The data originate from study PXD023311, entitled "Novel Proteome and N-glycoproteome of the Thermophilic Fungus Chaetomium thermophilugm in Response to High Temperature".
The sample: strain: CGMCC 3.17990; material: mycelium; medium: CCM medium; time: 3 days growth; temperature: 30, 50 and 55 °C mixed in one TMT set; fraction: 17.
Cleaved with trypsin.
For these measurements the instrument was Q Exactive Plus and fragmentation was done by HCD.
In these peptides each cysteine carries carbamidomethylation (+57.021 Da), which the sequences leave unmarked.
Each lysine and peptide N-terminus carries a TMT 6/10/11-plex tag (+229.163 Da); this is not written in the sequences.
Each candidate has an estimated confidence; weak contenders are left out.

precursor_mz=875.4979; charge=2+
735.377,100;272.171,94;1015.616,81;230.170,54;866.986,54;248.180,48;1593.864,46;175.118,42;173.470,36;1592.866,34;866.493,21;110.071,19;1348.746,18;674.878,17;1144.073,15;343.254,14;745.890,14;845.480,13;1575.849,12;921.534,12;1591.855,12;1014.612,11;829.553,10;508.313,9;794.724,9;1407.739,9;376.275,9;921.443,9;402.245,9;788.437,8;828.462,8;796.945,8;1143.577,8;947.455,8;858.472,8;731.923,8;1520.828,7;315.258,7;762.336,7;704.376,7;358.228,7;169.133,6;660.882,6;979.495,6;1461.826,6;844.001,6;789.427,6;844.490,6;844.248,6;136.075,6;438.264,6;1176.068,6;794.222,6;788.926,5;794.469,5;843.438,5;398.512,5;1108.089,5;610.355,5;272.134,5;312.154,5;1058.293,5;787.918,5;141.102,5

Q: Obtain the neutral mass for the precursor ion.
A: A neutral mass of 1748.981 Da follows from (m/z − 1.00728) × 2.

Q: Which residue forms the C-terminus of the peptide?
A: Residue: arginine (R).

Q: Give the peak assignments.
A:
175.118,y1
230.170,intact tag
272.134,y2-NH3
315.258,a1
343.254,b1
402.245,y3
508.313,b5²⁺
610.355,b7²⁺
674.878,b8²⁺
704.376,y10²⁺
735.377,y6
788.437,b10²⁺
829.553,b3
866.493,prec-H2O²⁺
866.986,prec-NH3²⁺
921.443,y8
1015.616,b5
1348.746,b8
1407.739,y10
1461.826,b9

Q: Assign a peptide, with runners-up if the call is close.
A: IKEADFGEINR, very strong